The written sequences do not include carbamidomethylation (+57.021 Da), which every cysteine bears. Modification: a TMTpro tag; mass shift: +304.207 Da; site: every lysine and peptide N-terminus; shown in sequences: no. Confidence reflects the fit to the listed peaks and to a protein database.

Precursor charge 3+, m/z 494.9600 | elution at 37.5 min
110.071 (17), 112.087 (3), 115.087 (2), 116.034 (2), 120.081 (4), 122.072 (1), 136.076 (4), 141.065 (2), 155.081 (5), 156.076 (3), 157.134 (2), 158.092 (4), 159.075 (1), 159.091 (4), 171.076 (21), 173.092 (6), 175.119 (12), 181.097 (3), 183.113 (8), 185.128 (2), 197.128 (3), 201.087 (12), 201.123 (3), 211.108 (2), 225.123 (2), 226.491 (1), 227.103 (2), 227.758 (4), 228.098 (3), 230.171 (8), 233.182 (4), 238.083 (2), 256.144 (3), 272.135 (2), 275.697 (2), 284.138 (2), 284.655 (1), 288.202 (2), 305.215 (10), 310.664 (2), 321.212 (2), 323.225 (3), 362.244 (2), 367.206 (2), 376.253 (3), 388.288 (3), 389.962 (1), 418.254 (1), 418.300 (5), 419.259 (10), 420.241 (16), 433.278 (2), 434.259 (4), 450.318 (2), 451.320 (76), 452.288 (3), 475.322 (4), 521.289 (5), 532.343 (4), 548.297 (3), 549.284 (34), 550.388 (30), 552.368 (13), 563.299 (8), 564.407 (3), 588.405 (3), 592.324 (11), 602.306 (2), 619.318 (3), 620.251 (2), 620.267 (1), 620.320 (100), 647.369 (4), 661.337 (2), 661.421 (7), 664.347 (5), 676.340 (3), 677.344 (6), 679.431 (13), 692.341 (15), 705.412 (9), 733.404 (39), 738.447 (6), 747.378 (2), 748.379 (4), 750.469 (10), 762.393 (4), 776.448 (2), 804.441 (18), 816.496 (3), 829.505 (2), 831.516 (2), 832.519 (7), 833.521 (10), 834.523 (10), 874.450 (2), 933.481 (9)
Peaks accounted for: y1 +K = 451.320, y2 +V = 550.388, y2++ = 275.697, y3 +E = 679.431, y4 +A = 750.469, b1 +D = 420.241, b2 +E = 549.284, b3 +A = 620.320, b4 +L = 733.404, b5 +A = 804.441, b6 +E = 933.481, y3-H2O = 661.421, b3-H2O = 602.306, a2 = 521.289, a3 = 592.324, a4 = 705.412, a5 = 776.448, AL-CO internal = 157.134, EA-CO internal = 173.092, AL internal = 185.128, EA internal = 201.087, cleaved tag = 305.215
Candidate peptides: {"DEALAEVK": "almost certain"}
Theoretical neutral mass: 1481.8587 Da; Share of listed intensity explained: 57%; Cleavages seen: 7 of 7; Observed mass: 1481.858 Da; Order not fixed by the main ion series: none

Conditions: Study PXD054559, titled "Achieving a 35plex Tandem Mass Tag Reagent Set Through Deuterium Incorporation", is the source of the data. Sample source (organism): Homo sapiens. Experimental condition: material: cells. The digest was prepared with trypsin. Dissociation method: HCD.